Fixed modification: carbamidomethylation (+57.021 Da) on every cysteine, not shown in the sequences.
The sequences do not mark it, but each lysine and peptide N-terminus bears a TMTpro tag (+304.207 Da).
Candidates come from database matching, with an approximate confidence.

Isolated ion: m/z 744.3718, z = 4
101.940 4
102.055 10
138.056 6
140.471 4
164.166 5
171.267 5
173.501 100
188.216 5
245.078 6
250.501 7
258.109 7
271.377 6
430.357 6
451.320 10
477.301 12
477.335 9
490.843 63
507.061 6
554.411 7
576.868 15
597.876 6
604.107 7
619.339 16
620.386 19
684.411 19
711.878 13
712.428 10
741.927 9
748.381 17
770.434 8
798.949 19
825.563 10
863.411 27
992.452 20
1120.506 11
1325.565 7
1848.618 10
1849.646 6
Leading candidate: ANEEDEQEEGGDGASGDPKK
Reliability: 99%
Chemical formula: C104[13C]21H199N27[15N]6O49; Calculated mass: 2973.4621 Da; Backbone bonds with an ion: 13 of 19; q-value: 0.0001; Organism: Mus musculus; Observed mass: 2973.458 Da
Annotation: y1 (451.320), y3++ (490.843), y5++ (576.868), y6++ (620.386), y8++ (684.411), y9++ (741.927), y10++ (770.434), y11++ (798.949), b3 (619.339), b4 (748.381), b5 (863.411), b6 (992.452), b7 (1120.506), internal ED (245.078), internal EQ (258.109), imm(E) (102.055)

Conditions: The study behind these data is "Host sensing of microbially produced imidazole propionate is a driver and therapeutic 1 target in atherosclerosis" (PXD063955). organism=Mus musculus. The protease here was trypsin. Data were collected with HCD fragmentation on Orbitrap Fusion.